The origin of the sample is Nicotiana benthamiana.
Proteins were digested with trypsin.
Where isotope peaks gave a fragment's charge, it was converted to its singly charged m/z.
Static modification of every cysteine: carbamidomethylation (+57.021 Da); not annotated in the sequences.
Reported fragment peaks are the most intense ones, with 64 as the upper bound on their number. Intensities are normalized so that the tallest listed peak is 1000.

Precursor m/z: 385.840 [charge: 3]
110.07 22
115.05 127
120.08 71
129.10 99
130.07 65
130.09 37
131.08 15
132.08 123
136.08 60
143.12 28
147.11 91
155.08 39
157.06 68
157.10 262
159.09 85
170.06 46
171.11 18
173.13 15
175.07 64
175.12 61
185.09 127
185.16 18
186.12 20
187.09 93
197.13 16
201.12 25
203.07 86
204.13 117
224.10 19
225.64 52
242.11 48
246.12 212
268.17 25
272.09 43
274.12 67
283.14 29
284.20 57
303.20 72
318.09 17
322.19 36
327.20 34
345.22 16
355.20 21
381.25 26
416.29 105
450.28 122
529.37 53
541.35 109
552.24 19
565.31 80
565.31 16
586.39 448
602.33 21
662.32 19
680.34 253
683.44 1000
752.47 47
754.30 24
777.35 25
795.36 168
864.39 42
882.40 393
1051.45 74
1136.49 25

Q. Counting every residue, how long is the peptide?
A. Length: 9 residues.

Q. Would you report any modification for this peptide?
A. Modifications to report: none.

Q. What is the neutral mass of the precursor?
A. Result 1154.498 Da; calc: (m/z − 1.00728) × 3.

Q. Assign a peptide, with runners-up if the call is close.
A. SWSDDDFRK
Estimated confidence: 99%

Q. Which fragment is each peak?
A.
| m/z | ion |
|---|---|
| 147.11 | y1 |
| 450.28 | y3 |
| 225.64 | y3++ |
| 565.31 | y4 |
| 680.34 | y5 |
| 795.36 | y6 |
| 882.40 | y7 |
| 274.12 | b2 |
| 129.10 | y1-H2O |
| 130.09 | y1-NH3 |
| 662.32 | y5-H2O |
| 777.35 | y6-H2O |
| 864.39 | y7-H2O |
| 1051.45 | y8-NH3 |
| 246.12 | a2 |
| 318.09 | int. SDD |
| 120.08 | immonium F |
| 159.09 | immonium W |

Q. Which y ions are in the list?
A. y1, y3, y4, y5, y6 and y7.

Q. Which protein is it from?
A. Heterogeneous nuclear ribonucleoprotein Q isoform X1 (LOC104212373, A0A1U7UV39, Nicotiana sylvestris), residues 189 to 197; it is shared, with other genes numbering 1.